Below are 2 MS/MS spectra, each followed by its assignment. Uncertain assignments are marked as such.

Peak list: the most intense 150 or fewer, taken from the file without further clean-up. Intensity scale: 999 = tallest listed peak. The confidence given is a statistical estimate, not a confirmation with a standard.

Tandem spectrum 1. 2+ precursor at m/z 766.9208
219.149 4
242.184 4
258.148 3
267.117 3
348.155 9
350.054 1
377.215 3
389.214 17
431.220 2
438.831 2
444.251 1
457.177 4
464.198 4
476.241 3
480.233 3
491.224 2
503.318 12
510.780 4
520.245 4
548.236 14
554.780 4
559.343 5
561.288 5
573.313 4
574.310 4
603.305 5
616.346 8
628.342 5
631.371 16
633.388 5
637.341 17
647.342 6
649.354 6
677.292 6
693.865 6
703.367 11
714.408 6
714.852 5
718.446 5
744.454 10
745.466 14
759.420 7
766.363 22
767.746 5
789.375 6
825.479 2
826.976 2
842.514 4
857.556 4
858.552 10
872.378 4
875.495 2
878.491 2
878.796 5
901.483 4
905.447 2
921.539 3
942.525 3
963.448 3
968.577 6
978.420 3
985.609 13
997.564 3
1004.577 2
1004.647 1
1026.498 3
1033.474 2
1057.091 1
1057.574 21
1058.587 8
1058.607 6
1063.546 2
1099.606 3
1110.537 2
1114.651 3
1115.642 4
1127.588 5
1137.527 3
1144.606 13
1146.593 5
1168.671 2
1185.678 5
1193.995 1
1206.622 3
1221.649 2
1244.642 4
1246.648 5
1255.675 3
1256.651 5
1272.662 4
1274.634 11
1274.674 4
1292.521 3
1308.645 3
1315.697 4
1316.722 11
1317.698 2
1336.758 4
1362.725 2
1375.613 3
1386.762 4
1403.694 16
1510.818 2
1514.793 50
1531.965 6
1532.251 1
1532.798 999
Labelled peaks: 503.318: y4; 631.371: y5; 744.454: y6; 857.556: y7; 985.609: y8; 1114.651: y9; 1185.678: y10; 348.155: b3; 548.236: b5; 789.375: b7; 1244.642: b10; 1315.697: b11; 693.865: b12^2; 968.577: y8-NH3; 1168.671: y10-NH3; 649.354: b11-H2O^2
Rank 1: FAEAEQIIQK[hydroxyisobutyryl]AAK
Estimated probability: 35%
Alternatives: FAEAEQIIQKAAK[hydroxyisobutyryl] 5%
Observed mass: 1531.827 Da

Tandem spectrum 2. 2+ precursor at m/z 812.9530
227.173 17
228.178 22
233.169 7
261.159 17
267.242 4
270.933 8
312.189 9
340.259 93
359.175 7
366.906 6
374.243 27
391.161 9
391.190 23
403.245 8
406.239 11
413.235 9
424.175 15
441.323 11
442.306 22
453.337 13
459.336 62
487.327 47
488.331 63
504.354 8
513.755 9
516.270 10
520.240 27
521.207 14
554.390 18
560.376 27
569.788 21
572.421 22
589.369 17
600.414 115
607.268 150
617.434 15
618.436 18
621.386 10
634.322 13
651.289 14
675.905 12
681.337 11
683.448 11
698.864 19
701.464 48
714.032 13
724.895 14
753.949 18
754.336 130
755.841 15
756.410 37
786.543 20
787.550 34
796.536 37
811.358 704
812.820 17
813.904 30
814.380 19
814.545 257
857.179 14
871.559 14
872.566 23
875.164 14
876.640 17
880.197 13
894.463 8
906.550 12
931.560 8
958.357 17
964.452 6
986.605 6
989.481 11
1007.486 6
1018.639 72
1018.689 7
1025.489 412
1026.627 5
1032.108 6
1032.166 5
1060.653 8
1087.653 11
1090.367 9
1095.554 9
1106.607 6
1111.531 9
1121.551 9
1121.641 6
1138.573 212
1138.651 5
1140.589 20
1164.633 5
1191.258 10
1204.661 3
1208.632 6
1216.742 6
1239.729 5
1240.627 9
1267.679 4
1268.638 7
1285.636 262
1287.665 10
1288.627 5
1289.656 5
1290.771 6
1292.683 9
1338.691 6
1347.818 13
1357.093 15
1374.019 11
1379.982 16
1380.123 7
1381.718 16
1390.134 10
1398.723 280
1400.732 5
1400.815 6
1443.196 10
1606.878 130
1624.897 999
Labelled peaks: 391.190: y3; 520.240: y4; 607.268: y5; 754.336: y6; 1025.489: y8; 1138.573: y9; 569.788: y9^2; 1285.636: y10; 1398.723: y11; 756.410: y12^2; 227.173: b2; 340.259: b3; 487.327: b4; 600.414: b5; 871.559: b7; 1018.639: b8; 1007.486: y8-H2O; 1121.551: y9-NH3; 634.322: y10-H2O^2; 1381.718: y11-NH3; 796.536: b6-H2O; 1087.653: b9-H2O; 572.421: a5; 1624.897: precursor; 261.159: internal LF; 374.243: internal LLF
Rank 1: LLLFLK[hydroxyisobutyryl]GFSESER
Estimated probability: 90%
Precursor error: +2.6 ppm | Observed mass: 1623.891 Da

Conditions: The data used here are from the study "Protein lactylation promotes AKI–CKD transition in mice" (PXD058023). Organism: Mus musculus. Enzymatic digestion was performed using trypsin. The data come from timsTOF Pro. Fragments with a clear isotope pattern were recalculated as singly charged ions.